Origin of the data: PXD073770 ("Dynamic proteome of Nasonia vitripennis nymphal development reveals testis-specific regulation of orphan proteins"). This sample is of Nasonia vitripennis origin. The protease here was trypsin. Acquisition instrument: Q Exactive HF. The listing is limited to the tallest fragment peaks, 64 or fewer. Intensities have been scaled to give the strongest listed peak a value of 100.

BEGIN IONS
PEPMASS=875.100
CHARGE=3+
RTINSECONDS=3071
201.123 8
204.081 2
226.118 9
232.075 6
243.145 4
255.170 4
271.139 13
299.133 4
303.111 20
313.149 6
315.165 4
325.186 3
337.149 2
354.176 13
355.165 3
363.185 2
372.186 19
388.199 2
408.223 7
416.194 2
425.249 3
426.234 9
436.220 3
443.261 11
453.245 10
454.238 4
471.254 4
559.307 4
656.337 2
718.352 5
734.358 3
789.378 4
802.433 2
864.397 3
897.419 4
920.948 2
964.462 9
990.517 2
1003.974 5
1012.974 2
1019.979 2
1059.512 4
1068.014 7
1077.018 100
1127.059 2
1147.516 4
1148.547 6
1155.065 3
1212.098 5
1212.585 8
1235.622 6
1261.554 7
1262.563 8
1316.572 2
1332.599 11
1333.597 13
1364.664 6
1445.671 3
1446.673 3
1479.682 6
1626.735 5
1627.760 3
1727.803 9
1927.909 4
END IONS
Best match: TVNGVPQSITFDESASSTSRPVTDK (secure)
PTMs: none
Elemental formula: C110H179N31O43
Explained intensity: 64%
Backbone bonds with an ion: 15 of 24
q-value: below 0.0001
Precursor neutral mass: 2622.278 Da
Annotation: y3 = 363.185; y5 = 559.307; y7 = 802.433; y9 = 990.517; y12 = 1235.622; y13 = 1364.664; y14 = 1479.682; y15 = 1626.735; y16 = 1727.803; y16++ = 864.397; y17++ = 920.948; y18 = 1927.909; y18++ = 964.462; y20++ = 1077.018; y22++ = 1155.065; y23++ = 1212.098; b2 = 201.123; b3 = 315.165; b4 = 372.186; b5 = 471.254; y19-NH3++ = 1019.979; y20-H2O++ = 1068.014; b4-H2O = 354.176; b4-NH3 = 355.165; b5-H2O = 453.245; a5 = 443.261; int PQ = 226.118; int VNG = 271.139; int PQS = 313.149; int VPQ = 325.186; int PQSI = 426.234
Probable co-eluting peptide: C(cam)AAIANSYYTC(cam)AINR, 2+, precursor 874.40. Ions: b2 = 232.075; b3 = 303.111; b4 = 416.194; y6 = 734.358; y7 = 897.419; y9 = 1147.516; y10 = 1261.554; y11 = 1332.599; y12 = 1445.671